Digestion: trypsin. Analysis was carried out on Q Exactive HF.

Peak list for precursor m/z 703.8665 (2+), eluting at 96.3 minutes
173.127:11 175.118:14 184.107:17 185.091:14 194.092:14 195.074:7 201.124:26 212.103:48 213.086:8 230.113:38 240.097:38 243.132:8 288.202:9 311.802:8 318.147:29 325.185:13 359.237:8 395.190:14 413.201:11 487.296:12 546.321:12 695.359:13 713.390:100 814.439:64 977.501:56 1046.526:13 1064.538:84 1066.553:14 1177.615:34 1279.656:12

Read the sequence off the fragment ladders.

With m/z 703.8665 and charge 2+, the precursor has a neutral mass of 1405.718 Da.

y series read C-terminus first; origin at water plus a proton (19.018):
y1 175.118: +156.100 = R
y2 288.202: +113.084 = L/I
y3 359.237: +71.035 = A
y4 487.296: +128.059 = Q
y6 713.390: +226.094 = perhaps E + P (order unknown)
y7 814.439: +101.049 = T
y8 977.501: +163.062 = Y
y9 1064.538: +87.037 = S
y10 1177.615: +113.077 = L/I
From the final y ion to the whole peptide (MH+): 229.11 = perhaps Q + T (order unknown)

Result: <229.11>LSYT<226.094>QALR, incomplete where a mass is shown. L stands for leucine or isoleucine, which have the same mass.

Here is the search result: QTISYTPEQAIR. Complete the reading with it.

QT weighs 229.106, for the gap of 229.11.
PE weighs 226.095, for the gap of 226.094.
The peptide's calculated mass is 1405.720 Da.

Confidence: almost certain
Peak identities: int IS-CO (173.13) | y1 (175.12) | int IS (201.12) | b2-H2O (212.10) | b2-NH3 (213.09) | b2 (230.11) | y2 (288.20) | b3-H2O (325.19) | y3 (359.24) | b4-NH3 (413.20) | y4 (487.30) | y6 (713.39) | y7 (814.44) | y8 (977.50) | y9-H2O (1046.53) | y9 (1064.54) | y10 (1177.62)